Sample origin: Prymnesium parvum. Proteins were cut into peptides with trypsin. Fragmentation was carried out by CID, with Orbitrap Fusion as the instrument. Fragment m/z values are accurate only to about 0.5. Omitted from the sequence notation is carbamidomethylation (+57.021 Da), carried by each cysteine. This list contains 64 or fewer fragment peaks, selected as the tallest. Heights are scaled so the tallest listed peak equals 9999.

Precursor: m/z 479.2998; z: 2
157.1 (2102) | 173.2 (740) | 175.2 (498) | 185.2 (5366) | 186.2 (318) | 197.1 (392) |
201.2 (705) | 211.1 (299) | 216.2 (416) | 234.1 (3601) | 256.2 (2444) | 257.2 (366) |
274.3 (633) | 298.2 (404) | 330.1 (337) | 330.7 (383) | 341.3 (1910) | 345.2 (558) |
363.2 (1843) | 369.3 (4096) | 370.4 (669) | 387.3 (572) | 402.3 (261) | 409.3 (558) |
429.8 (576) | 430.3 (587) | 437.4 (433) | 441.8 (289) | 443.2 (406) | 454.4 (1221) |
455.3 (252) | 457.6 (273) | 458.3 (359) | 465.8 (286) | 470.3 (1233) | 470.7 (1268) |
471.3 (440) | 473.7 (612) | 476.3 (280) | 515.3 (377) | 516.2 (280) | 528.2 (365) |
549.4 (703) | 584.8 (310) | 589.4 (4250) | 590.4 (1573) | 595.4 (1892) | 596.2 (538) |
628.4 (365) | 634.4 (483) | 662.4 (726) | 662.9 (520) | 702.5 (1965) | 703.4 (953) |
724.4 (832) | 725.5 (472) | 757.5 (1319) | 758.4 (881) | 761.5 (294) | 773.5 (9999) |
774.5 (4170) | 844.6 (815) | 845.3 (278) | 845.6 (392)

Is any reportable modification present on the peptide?
Negative.

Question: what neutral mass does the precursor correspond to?
Neutral mass = 2 × (m/z − 1.00728) = 956.585 Da.

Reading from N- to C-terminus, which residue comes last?
It is lysine (K).

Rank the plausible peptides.
LAALLLESK
Certainty: confident, 99%
Also possible: -

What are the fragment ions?
234.1 y2 | 363.2 y3 | 476.3 y4 | 589.4 y5 | 702.5 y6 | 773.5 y7 | 844.6 y8 | 185.2 b2 | 256.2 b3 | 369.3 b4 | 595.4 b6 | 724.4 b7 | 216.2 y2-H2O | 345.2 y3-H2O | 458.3 y4-H2O | 157.1 a2 | 341.3 a4 | 454.4 a5 | 470.3 parent-H2O++ | 370.4 b4 isotope | 590.4 y5 isotope | 596.2 b6 isotope | 703.4 y6 isotope | 725.5 b7 isotope | 774.5 y7 isotope

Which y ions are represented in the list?
y2, y3, y4, y5, y6, y7 and y8.

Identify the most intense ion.
The peak at m/z 773.5 belongs to y7, i.e. the last 7 residues (ALLLESK), charge 1+.

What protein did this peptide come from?
PCI domain-containing protein (AB1Y20_010782, A0AB34IPH6), residues 130 to 138.

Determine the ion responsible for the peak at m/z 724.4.
The peak at m/z 724.4 comes from b7, that is, the first 7 residues (LAALLLE), charge 1+.